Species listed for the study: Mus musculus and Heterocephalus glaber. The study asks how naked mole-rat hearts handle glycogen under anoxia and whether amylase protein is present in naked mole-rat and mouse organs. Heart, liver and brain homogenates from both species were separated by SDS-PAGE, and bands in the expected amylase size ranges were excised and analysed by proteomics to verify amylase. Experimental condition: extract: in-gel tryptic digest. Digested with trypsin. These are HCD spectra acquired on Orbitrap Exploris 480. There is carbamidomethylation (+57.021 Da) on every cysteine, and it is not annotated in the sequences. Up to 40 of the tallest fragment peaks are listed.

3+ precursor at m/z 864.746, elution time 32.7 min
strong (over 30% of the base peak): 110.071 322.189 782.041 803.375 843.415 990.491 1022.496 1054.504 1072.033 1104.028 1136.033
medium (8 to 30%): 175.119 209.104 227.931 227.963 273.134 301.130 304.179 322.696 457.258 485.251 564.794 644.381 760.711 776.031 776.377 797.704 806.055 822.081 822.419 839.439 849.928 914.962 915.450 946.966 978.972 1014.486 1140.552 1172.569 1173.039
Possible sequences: {"LAHYSEEM(ox)QVM(ox)LGQSPDELRAR": 0.60}
Interpreted peaks: 175.119 y1, 644.381 y5, 322.696 y5++, 564.794 y10++, 1054.504 y18++, 1136.033 y19++, 803.375 y20+++, 322.189 b3, 485.251 b4, 839.439 y7-NH3, 1022.496 y18-CH4SO++, 1104.028 y19-CH4SO++, 304.179 b3-H2O, 457.258 a4, 843.415 p-CH4SO+++, 110.071 Imm-H